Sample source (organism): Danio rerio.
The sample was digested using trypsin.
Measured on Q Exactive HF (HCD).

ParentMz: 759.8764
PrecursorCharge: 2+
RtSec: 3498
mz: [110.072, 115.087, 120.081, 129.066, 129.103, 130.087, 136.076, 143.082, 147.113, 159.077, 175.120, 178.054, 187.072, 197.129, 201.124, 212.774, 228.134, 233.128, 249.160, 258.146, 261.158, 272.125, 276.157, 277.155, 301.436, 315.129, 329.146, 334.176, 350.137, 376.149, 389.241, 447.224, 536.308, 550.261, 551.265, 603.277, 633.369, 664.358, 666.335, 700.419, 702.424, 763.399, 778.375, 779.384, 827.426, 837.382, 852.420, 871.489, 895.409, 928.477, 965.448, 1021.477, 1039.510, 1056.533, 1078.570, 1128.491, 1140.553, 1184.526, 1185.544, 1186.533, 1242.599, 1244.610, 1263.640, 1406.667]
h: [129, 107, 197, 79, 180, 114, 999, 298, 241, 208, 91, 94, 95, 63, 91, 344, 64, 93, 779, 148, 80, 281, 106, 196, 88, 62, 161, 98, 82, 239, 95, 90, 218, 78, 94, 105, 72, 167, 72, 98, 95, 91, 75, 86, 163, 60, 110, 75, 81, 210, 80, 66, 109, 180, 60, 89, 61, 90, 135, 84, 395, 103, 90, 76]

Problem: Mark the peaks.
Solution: 147.113 -> y1 +K; 276.157 -> y2 +E; 389.241 -> y3 +L; 536.308 -> y4 +F; 664.358 -> y5 +Q; 827.426 -> y6 +Y; 928.477 -> y7 +T; 1056.533 -> y8 +Q; 1242.599 -> y10 +GE; 277.155 -> b2 +LY; 334.176 -> b3 +G; 129.103 -> y1-H2O; 130.087 -> y1-NH3; 258.146 -> y2-H2O; 1039.510 -> y8-NH3; 837.382 -> b7-H2O; 965.448 -> b8-H2O; 249.160 -> a2; 159.077 -> internal GE-CO; 187.072 -> internal GE; 261.158 -> internal FL; 315.129 -> internal GEQ; 350.137 -> internal YGE; 120.081 -> imm(F); 136.076 -> imm(Y)

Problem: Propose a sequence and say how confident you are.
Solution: LYGEQTYQFLEK, probability 99%